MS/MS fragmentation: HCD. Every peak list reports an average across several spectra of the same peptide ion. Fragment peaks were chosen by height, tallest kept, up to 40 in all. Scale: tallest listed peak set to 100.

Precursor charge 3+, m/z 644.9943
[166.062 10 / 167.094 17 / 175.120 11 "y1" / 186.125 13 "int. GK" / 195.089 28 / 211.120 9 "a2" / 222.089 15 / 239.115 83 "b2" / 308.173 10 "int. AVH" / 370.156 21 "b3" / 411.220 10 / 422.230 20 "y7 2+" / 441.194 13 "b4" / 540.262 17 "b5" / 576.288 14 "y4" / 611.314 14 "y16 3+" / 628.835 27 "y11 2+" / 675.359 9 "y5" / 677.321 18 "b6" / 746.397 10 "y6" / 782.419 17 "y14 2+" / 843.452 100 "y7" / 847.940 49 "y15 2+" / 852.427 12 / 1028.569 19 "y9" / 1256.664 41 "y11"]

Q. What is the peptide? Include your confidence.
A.
  THMAVHPMGKPAVTHYR | near certain, 99%